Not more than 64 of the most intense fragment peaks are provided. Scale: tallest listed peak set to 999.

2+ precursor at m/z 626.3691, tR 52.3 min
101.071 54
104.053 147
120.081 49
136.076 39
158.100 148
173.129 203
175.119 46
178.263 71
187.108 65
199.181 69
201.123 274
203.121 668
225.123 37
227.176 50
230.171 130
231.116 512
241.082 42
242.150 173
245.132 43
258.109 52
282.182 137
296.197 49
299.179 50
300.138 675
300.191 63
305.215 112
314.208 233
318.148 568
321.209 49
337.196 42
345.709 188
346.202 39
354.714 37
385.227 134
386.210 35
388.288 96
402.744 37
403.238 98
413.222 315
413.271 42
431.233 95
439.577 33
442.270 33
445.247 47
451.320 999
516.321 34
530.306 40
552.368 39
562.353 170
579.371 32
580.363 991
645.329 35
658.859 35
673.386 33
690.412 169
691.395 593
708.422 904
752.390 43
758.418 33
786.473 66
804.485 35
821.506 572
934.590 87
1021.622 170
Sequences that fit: {"MVSLLQEK(+304.21)": 0.99}
PTMs: a TMTpro tag on K8; Monoisotopic mass: 1250.7229 Da; Intensity explained: 84%; Observed mass: 1250.724 Da; Order not fixed by the main ion series: M1-V2
Annotation:
imm Q	101.071
imm M	104.053
internal-SL-CO	173.129
internal-VS	187.108
internal-LL-CO	199.181
internal-SL	201.123
a2	203.121
internal-LL	227.176
b2	231.116
internal-LQ	242.150
internal-QE	258.109
internal-VSL-H2O	282.182
internal-SLL-H2O	296.197
b3-H2O	300.138
internal-VSL	300.191
tag ion	305.215
internal-SLL	314.208
b3	318.148
y4-NH3++	402.744
a4	403.238
b4-H2O	413.222
b4	431.233
y1	451.320
y2-H2O	562.353
y2	580.363
y3-H2O	690.412
y3-NH3	691.395
y3	708.422
y4-NH3	804.485
y4	821.506
y5	934.590
y6	1021.622

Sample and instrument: The sample analysed here came from Mus musculus. Sample conditions: material: heart. The peptides come from proteins digested with trypsin. The spectra come from Orbitrap Fusion Lumos, and fragmentation was by HCD.